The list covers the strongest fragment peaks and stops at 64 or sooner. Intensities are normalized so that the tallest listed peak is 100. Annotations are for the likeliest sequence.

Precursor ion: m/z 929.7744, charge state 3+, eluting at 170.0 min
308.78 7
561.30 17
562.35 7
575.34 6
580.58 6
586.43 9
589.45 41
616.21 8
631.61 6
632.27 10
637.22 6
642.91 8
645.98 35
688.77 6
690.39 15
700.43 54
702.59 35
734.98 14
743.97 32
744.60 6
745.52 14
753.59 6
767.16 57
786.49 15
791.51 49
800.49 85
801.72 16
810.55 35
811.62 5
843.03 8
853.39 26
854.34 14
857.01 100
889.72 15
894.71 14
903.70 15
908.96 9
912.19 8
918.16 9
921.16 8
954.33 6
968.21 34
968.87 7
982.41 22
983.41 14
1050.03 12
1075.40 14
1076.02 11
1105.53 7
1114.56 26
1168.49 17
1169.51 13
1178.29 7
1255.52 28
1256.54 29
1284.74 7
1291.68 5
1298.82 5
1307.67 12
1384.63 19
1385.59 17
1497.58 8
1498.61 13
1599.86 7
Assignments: 561.30 y5+; 690.39 y6+ +E; 853.39 y7+ +Y; 982.41 y8+ +E; 1168.49 y9+ +W; 1255.52 y10+ +S; 1384.63 y11+ +E; 1497.58 y12+ +L; 616.21 b3+ +[+229.1629]-RDD; 308.78 b3++; 589.45 b8++; 645.98 b9++ +L; 702.59 b10++ +L; 767.16 b11++ +E; 810.55 b12++ +S; 903.70 b13++ +W; 968.21 b14++ +E; 562.35 y5+ 13C; 854.34 y7+ 13C; 983.41 y8+ 13C; 1169.51 y9+ 13C; 1385.59 y11+ 13C
Suggested sequence: [+229.1629]-RDDSWSSNLLESWEYEGSLER
Confidence: confident, 99%
Other contenders: -
Mods: a TMT 6/10/11-plex tag on the N-terminus | Cleavages seen: 10 of 20 | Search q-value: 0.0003 | Protein: Zinc finger protein 184 (ZNF184, Q99676) | Protein positions: 132-152 | Precursor neutral mass: 2786.301 Da | Residues the ladder does not order: R1-D3, S4-N8, G17-R21

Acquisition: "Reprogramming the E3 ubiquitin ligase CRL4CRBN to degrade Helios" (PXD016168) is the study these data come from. The biological source of the sample is Homo sapiens. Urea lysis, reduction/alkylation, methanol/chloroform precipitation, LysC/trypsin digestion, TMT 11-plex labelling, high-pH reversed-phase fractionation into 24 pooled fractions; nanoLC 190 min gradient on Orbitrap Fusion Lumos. Conditions of this sample: run type: fraction series; strain: Jurkat; material: cells; health: T-cell acute lymphoblastic leukemia cell line; time: 4 hours; tmt channels: vehicle (DMSO) x3, ALV1 1 µM, ALV2 1 µM; fraction: 5. The peptides result from digestion with trypsin. Acquisition: CID on Orbitrap Fusion Lumos. The fragment scans are low resolution (about ±0.5 m/z).